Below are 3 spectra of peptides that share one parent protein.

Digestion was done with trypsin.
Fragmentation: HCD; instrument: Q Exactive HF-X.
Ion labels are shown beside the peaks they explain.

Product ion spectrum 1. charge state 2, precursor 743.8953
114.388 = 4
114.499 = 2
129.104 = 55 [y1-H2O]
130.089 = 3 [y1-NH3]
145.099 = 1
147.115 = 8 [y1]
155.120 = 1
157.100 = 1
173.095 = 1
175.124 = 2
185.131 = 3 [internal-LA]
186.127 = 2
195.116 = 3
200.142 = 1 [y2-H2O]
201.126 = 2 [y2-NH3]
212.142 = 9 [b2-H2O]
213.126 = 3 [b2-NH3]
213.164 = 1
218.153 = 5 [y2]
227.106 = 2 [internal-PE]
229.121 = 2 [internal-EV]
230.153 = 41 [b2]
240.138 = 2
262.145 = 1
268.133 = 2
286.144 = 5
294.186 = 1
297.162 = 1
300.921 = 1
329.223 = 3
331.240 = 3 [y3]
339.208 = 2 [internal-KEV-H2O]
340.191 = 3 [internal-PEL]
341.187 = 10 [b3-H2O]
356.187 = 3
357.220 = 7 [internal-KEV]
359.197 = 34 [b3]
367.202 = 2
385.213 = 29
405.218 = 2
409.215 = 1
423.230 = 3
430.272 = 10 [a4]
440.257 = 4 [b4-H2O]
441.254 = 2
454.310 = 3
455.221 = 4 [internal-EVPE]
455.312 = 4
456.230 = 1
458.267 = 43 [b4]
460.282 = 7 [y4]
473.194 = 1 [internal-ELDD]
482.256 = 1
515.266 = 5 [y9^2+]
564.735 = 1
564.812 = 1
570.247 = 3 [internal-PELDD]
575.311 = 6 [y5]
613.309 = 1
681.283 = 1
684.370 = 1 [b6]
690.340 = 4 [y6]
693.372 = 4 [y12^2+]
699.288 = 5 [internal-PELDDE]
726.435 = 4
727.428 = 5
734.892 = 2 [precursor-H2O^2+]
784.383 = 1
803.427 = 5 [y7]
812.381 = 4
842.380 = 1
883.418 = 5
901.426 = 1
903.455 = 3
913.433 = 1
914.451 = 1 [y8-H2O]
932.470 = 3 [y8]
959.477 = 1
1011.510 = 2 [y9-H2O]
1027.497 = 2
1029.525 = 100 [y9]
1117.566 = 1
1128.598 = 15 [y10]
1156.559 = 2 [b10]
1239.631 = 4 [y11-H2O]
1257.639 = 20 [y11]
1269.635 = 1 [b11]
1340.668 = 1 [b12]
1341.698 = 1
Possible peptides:
1. TKEVPELDDELAK (0.99)

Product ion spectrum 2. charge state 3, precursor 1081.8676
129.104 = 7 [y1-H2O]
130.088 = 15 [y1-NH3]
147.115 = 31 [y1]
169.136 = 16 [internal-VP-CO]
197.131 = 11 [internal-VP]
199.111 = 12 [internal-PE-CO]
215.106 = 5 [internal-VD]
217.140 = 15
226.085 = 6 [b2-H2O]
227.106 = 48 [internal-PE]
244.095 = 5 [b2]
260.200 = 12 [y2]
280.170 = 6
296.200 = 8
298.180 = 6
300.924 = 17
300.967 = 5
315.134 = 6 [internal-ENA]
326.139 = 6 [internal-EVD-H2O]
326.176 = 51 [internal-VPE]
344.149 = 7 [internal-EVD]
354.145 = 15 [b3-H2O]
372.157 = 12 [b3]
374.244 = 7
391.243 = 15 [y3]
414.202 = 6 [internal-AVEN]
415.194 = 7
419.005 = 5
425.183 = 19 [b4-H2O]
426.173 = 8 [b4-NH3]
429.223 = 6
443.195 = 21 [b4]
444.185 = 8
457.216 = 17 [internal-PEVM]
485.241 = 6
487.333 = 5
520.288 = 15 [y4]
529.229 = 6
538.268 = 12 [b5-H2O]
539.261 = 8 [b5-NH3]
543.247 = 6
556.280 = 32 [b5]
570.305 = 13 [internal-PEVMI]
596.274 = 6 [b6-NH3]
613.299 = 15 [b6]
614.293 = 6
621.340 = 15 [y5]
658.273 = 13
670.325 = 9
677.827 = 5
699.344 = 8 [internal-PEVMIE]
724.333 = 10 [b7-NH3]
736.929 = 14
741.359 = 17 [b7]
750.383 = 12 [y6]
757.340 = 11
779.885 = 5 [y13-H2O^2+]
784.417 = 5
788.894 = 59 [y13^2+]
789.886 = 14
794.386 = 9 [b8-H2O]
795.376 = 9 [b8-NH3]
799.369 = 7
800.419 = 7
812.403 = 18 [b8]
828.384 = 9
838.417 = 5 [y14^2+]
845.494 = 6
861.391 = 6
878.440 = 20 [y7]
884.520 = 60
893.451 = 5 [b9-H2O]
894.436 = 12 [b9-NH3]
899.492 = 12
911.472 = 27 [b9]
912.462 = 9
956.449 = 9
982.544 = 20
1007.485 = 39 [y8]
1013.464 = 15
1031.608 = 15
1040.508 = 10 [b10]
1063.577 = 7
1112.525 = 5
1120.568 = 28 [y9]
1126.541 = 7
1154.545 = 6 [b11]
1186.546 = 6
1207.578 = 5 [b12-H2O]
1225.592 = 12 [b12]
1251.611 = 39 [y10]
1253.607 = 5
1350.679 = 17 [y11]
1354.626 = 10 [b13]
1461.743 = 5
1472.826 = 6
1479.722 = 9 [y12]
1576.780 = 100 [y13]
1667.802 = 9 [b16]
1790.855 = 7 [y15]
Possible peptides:
1. ENQALGQAVENAEVDVPEVMIEQETEMLK (0.99)

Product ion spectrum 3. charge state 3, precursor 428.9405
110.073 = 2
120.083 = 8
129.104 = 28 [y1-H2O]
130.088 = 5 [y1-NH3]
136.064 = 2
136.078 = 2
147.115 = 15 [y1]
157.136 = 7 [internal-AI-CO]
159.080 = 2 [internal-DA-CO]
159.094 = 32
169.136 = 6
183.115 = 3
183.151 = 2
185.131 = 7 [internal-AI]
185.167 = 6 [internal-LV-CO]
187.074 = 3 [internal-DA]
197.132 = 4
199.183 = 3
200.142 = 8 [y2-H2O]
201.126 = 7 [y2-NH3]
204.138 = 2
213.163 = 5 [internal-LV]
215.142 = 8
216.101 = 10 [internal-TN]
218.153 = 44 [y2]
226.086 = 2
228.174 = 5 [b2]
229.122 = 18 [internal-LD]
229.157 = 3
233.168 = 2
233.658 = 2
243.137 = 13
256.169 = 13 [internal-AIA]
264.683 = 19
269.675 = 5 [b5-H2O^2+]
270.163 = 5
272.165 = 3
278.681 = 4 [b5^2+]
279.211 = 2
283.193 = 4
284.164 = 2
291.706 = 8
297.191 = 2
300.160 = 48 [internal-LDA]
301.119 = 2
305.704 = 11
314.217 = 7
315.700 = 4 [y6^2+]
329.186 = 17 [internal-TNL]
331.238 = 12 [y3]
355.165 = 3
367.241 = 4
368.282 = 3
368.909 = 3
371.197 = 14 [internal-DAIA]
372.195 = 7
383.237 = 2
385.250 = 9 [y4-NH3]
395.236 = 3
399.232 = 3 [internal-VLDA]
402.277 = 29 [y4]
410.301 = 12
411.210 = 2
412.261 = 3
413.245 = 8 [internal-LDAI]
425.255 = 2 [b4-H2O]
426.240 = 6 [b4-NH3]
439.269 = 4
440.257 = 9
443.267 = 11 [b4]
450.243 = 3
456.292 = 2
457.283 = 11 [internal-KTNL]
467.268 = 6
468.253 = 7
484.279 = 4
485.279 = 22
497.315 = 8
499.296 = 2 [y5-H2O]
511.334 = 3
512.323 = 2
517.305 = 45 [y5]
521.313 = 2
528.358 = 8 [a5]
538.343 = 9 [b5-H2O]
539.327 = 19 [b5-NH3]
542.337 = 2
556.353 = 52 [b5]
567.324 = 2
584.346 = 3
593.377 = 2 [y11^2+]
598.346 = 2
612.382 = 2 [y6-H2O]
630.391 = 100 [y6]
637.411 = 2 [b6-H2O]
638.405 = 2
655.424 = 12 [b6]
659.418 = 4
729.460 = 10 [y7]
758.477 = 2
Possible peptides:
1. VKTNLVLDAIAK (0.99)

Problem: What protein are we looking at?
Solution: Trigger factor (tig, A0A1D2L5E3, Brochothrix thermosphacta).

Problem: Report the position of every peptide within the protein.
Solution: TKEVPELDDELAK (243-255), ENQALGQAVENAEVDVPEVMIEQETEMLK (288-316), VKTNLVLDAIAK (356-367).

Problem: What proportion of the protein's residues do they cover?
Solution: Residues covered: 54; residues in the protein: 426; coverage: 13%.